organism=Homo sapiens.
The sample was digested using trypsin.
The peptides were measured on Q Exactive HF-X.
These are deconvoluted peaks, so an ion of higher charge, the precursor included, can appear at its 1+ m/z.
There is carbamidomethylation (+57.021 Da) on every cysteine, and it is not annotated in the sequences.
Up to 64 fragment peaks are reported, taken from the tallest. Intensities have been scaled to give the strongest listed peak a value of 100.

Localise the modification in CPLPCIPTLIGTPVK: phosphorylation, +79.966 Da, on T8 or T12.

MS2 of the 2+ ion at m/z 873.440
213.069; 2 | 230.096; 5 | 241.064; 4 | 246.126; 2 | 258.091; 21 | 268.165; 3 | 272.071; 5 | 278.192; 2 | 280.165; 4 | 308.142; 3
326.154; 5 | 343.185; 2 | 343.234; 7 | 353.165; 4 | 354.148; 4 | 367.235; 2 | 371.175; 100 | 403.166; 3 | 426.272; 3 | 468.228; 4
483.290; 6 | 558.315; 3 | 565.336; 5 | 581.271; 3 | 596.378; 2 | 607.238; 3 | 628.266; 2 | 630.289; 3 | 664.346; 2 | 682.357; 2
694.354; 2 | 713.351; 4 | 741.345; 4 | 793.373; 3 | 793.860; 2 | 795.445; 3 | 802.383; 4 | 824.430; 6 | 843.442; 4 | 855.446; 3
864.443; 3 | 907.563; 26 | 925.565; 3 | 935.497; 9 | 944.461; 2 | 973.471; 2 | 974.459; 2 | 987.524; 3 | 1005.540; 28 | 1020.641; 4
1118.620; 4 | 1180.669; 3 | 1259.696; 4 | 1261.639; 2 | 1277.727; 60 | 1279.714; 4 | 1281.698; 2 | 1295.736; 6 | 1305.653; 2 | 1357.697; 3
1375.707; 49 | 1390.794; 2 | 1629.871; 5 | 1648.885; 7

The answer is T12, corresponding to CPLPCIPTLIGT[Phospho]PVK. T12 fits y5+ at 581.271 and y6+ at 694.354; the alternative, T8, fails to.

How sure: 99%
Identified fragments:
ion	m/z
a2+	230.096
b2+	258.091
y3+	343.234
b3-H2O+	353.165
b3+	371.175
y4-H3PO4+	426.272
b4+	468.228
y5-H3PO4+	483.290
y5+	581.271
y6-H3PO4+	596.378
int PCIPTL	682.357
y6+	694.354
a6+	713.351
b6+	741.345
p-H2O++	864.443
y9-H3PO4+	907.563
y9-H2O+	987.524
y9+	1005.540
y10-H3PO4+	1020.641
y10+	1118.620
y11-H3PO4+	1180.669
y12-H3PO4+	1277.727
y12-H2O+	1357.697
y12+	1375.707